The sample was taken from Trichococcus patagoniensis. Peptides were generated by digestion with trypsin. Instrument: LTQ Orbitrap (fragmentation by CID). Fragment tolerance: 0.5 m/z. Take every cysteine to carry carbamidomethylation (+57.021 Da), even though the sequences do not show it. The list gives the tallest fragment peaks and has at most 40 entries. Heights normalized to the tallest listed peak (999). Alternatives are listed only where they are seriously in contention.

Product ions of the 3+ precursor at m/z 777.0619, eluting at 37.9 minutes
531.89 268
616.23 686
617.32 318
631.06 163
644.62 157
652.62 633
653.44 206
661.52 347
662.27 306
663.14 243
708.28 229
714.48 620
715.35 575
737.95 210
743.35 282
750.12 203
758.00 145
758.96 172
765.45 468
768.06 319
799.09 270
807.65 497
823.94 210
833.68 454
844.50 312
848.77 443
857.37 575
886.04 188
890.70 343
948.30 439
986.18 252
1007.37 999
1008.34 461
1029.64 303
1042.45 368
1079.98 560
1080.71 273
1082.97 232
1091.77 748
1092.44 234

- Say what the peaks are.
  - y6, 616.23
- y6 isotope, 617.32
- b12^2+, 662.27
- b13^2+, 743.35
- b14^2+, 807.65
- y15^2+, 833.68
- y8, 844.50
- b15^2+, 857.37
- b16^2+, 886.04
- y16^2+, 890.70
- y17^2+, 948.30
- b18^2+, 986.18
- y9, 1007.37
- y9 isotope, 1008.34
- y18^2+, 1029.64
- b19^2+, 1042.45
- y19^2+, 1079.98
- b20-18^2+, 1082.97
- b20^2+, 1091.77

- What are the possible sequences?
  VATYDLKPEM(+15.99)SAYEVGEALVK (firm)

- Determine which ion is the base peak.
  It is y9 at m/z 1007.37: the last 9 residues (YEVGEALVK), charge 1+.